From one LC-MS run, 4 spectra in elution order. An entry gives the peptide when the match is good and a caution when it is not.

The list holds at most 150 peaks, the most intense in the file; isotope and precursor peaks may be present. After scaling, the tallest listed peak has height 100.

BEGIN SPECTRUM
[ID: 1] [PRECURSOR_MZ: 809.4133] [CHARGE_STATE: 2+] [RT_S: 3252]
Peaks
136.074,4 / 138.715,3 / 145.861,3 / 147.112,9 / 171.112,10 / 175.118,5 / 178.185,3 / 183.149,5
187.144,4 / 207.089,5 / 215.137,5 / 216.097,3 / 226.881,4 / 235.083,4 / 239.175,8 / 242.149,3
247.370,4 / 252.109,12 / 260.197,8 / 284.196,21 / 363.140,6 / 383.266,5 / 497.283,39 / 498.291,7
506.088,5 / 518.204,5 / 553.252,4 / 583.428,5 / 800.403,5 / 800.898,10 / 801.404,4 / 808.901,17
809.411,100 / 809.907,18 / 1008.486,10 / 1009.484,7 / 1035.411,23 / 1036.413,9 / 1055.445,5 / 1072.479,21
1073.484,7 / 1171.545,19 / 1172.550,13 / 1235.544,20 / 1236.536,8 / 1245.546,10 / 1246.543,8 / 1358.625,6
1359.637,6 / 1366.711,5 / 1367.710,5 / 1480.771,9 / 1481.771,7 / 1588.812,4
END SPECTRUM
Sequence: HNEETGD(-18.01)NVGPLIIK, 50% or HNEET(-18.01)GDNVGPLIIK, 20% or HNE(-18.01)ETGDNVGPLIIK, 15% or HNEE(-18.01)TGDNVGPLIIK, 5%
Peak labels (top candidate): 147.112 = y1 +K, 260.197 = y2 +I, 583.428 = y5 +PLI, 1366.711 = y13, 1480.771 = y14 +N, 252.109 = b2 +HN, 1035.411 = b10, 518.204 = b10++, 1245.546 = b12 +PL, 1358.625 = b13 +I, 235.083 = b2-NH3, 363.140 = b3-H2O, 800.403 = prec-H2O++, 800.898 = prec-NH3++, 809.411 = prec++, 801.404 = prec-NH3++ 13C, 809.907 = prec++ 13C, 1036.413 = b10 13C, 1246.543 = b12 13C, 1359.637 = b13 13C, 1367.710 = y13 13C, 1481.771 = y14 13C

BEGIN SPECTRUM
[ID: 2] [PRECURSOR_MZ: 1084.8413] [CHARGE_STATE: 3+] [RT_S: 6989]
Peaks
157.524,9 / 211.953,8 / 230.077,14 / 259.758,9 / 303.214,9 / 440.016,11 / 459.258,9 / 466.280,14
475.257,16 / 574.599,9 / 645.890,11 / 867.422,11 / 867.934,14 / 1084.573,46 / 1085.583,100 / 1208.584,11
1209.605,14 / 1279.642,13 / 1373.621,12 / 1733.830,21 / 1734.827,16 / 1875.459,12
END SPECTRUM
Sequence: NDVDVQIDQESYLPEDIAGGVEIYN(+0.98)GDRK, 55%
Peak labels: 303.214 = y2 +RK, 475.257 = y4 +GD, 1208.584 = y11, 1279.642 = y12 +A, 1733.830 = y16, 867.422 = y16++, 230.077 = b2 +ND, 1734.827 = y16 13C

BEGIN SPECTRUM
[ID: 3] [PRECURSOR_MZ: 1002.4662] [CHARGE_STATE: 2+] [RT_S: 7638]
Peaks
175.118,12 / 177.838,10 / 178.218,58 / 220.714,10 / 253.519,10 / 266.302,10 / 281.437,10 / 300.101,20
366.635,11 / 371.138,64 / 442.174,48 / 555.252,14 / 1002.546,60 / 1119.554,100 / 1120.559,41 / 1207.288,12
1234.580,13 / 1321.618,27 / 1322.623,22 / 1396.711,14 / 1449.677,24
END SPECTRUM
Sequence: (-18.01)-EGMAALQSDPWQQELYR, 75%
Peak labels: 175.118 = y1 +R, 1119.554 = y8, 1234.580 = y9 +D, 1321.618 = y10 +S, 1449.677 = y11 +Q, 300.101 = b3 +(-18.01)-EGM, 371.138 = b4 +A, 442.174 = b5 +A, 555.252 = b6 +L, 1120.559 = y8 13C, 1322.623 = y10 13C

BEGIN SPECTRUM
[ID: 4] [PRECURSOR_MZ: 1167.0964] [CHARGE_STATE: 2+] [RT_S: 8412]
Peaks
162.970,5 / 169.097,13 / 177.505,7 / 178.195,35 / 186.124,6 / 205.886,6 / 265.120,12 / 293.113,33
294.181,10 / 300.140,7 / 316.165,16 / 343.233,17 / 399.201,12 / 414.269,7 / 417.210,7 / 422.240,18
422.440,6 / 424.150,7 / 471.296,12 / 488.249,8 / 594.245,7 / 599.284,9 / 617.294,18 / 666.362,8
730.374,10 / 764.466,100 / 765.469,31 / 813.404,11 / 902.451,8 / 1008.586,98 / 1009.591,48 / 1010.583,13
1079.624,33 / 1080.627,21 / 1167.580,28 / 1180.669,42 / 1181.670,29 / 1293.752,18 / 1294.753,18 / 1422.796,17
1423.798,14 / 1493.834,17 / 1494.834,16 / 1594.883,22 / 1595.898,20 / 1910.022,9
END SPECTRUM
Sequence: YEMPAFTAELTAPFPPVGAPVK, 99%
Peak labels: 343.233 = y3 +PVK, 414.269 = y4 +A, 471.296 = y5 +G, 764.466 = y8 +PPV, 1008.586 = y10 +PF, 1079.624 = y11 +A, 1180.669 = y12 +T, 1293.752 = y13 +L, 1422.796 = y14 +E, 1493.834 = y15 +A, 1594.883 = y16 +T, 293.113 = b2 +YE, 424.150 = b3 +M, 265.120 = a2, 169.097 = internal PA, 294.181 = internal PPV, 300.140 = internal MPA, 316.165 = internal PAF, 417.210 = internal PAFT, 422.240 = internal PPVGA, 488.249 = internal PAFTA, 617.294 = internal PAFTAE, 765.469 = y8 13C, 1009.591 = y10 13C, 1080.627 = y11 13C, 1181.670 = y12 13C, 1294.753 = y13 13C, 1423.798 = y14 13C, 1494.834 = y15 13C, 1595.898 = y16 13C

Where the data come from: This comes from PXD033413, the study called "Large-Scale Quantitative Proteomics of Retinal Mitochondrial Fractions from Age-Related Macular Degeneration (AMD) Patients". The analysed material came from Homo sapiens. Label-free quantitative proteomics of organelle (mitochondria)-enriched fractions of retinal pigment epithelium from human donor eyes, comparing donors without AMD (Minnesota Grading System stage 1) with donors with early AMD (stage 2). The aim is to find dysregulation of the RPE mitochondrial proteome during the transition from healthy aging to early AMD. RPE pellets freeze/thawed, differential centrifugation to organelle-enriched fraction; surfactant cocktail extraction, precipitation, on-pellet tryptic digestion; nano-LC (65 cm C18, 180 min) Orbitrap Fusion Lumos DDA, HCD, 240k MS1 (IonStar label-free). Conditions of this sample: material: retinal pigment epithelium, organelle-enriched fraction; clinical group: early AMD (Minnesota Grading System stage 2). The protein sample was treated with trypsin for digestion. Instrument = Orbitrap Fusion Lumos.